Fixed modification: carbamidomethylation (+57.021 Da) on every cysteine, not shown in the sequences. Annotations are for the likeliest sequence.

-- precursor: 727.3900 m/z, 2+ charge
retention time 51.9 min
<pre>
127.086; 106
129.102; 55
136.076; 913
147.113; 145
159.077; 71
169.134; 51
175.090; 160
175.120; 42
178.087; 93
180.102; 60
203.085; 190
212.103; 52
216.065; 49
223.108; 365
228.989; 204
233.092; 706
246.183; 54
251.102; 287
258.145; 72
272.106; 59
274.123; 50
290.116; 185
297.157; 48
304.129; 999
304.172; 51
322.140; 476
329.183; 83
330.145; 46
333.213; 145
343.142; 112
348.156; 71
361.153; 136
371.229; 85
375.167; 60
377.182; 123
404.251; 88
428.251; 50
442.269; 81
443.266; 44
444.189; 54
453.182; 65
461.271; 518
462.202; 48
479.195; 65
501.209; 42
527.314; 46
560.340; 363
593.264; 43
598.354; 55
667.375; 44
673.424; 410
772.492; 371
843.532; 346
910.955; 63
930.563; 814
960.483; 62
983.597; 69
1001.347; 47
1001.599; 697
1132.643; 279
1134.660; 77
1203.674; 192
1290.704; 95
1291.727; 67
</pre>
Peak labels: y1 +K at 147.113 | y2 +V at 246.183 | y3 +S at 333.213 | y4 +A at 404.251 | y5 +G at 461.271 | y6 +V at 560.340 | y7 +L at 673.424 | y8 +V at 772.492 | y9 +A at 843.532 | y10 +S at 930.563 | y11 +A at 1001.599 | y12 +M at 1132.643 | y13 +A at 1203.674 | y14 +S at 1290.704 | b2 +YS at 251.102 | b3 +A at 322.140 | b4 +M at 453.182 | y1-H2O at 129.102 | y5-H2O at 443.266 | y11-H2O at 983.597 | b2-H2O at 233.092 | b3-H2O at 304.129 | a2 at 223.108 | internal SA at 159.077 | internal AM-CO at 175.090 | internal AM at 203.085 | internal SAV at 258.145 | internal SAM-H2O at 272.106 | internal AMA at 274.123 | internal SAM at 290.116 | internal ASAV at 329.183 | internal SAMA at 361.153 | internal SAVL at 371.229 | immonium Y at 136.076
Suggested sequence: YSAMASAVLVGASVK - 99%
Chemical formula: C64H108N16O20S | Monoisotopic mass: 1452.7647 Da | Explained intensity: 83% | Bonds covered: 14 of 14 | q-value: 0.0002 | Precursor neutral mass: 1452.765 Da | Order not shown by the fragments: none

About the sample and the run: Sample conditions: organism: Metallosphaera javensis and Candidatus Micrarchaeota ARM-1; material: whole cells; treatment: co-culture with symbiont ARM-1. Proteolysis: trypsin. Instrument: Orbitrap Exploris 480; fragmentation: HCD.